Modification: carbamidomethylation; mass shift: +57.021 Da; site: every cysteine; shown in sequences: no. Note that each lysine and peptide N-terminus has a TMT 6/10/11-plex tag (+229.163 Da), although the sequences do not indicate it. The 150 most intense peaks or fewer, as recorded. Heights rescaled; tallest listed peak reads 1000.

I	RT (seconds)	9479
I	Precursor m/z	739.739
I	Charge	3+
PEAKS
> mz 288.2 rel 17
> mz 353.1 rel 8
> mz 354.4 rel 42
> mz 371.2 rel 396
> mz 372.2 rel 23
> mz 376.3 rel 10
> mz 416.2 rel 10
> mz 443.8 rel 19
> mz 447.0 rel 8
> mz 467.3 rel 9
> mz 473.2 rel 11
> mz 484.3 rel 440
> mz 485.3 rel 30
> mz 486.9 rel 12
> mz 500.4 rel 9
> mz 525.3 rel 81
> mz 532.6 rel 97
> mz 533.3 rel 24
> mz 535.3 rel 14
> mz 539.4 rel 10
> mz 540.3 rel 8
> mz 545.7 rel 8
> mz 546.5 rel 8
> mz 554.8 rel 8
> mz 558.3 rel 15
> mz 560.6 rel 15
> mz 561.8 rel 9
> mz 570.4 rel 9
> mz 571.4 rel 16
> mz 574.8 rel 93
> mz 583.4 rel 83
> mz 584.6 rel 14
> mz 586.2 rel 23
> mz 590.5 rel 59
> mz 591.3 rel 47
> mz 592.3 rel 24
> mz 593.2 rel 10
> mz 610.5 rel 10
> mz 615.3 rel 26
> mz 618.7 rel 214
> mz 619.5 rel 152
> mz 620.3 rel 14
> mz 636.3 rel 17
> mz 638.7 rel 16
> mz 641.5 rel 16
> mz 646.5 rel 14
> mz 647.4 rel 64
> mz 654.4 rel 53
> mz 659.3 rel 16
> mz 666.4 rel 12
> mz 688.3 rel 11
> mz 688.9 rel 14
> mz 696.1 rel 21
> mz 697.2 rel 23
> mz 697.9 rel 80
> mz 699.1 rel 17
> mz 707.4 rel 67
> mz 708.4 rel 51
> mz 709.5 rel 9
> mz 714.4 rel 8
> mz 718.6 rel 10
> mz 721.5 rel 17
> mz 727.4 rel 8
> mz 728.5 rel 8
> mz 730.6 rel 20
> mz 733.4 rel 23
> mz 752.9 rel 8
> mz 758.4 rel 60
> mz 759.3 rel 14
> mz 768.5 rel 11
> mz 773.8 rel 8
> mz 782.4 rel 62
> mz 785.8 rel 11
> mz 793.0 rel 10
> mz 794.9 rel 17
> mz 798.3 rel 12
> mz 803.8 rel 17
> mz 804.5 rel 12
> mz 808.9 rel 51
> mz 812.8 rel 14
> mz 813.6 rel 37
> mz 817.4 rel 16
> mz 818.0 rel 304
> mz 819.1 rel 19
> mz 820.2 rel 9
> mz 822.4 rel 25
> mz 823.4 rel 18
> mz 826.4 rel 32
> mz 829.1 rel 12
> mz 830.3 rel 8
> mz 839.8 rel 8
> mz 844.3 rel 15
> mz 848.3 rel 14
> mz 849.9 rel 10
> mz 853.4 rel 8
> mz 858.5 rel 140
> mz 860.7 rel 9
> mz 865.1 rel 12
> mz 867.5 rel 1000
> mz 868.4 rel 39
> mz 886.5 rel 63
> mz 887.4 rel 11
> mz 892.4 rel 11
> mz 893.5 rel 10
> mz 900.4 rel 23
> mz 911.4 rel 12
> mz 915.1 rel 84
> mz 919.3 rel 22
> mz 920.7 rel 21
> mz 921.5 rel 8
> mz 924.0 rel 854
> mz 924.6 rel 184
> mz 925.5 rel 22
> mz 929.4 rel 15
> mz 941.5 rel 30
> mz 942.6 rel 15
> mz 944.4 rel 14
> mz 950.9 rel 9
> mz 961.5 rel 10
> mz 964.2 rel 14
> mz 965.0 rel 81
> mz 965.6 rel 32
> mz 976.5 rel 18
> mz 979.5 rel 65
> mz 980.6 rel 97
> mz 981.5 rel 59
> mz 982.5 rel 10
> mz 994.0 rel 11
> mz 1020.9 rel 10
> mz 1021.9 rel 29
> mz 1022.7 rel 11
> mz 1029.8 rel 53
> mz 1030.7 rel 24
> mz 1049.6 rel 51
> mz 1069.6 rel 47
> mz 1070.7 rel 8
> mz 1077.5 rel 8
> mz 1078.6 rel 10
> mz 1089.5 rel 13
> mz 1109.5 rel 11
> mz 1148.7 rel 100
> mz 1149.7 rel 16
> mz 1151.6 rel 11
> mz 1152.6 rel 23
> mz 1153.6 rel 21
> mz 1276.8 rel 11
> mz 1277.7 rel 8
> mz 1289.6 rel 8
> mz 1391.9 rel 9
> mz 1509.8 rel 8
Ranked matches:
* TQVTVQYVQDN(+0.98)GAVIPVR: 95%
Elemental formula: C95[13C]4H162N25[15N]O31
Explained intensity: 59%
Cleavages seen: 10 of 17
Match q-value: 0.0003
Protein: S-adenosylmethionine synthase isoform type-1 (Mat1a, P13444)
Protein positions: 183-200
Taxon: Rattus norvegicus
Residues whose order the peaks leave open: T1-V5, N11-G12, P16-R18
Fragment matches: 371.2 is y3 | 372.2 is y3 13C | 484.3 is y4 | 485.3 is y4 13C | 525.3 is b7++ | 574.8 is b8++ | 583.4 is y5 | 654.4 is y6 | 758.4 is b5 | 759.3 is b5 13C | 782.4 is b12++ | 808.9 is b13-H2O++ | 818.0 is b13++ | 826.4 is y8 | 858.5 is a6 or b14-H2O++ | 867.5 is b14++ | 886.5 is b6 | 887.4 is b6 13C | 915.1 is b15-H2O++ | 924.0 is b15++ | 941.5 is y9 | 942.6 is y9 13C | 1049.6 is b7 | 1069.6 is y10 | 1070.7 is y10 13C | 1148.7 is b8 | 1149.7 is b8 13C

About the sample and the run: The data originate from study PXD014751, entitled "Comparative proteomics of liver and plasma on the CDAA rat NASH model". The sample was obtained from Rattus norvegicus. Rats were fed a choline-deficient L-amino acid-defined (CDAA) diet with cholesterol to induce NASH or a choline-supplemented (CSAA) control diet, and liver and plasma were profiled by TMT proteomics at 12 weeks to find fibrosis-predictive plasma biomarkers. Healthy and diseased animals were distributed equally across TMT plexes, and the results were integrated with liver RNA-Seq and histology. Recorded for this sample: strain: Han Wistar (RjHan:WI); time: 12 weeks on diet; diet: CDAA and CSAA animals mixed in one TMT plex. Enzymatic digestion was performed using trypsin. Spectra were recorded on Orbitrap Fusion Lumos using CID fragmentation. The fragment scans are low resolution (about ±0.5 m/z).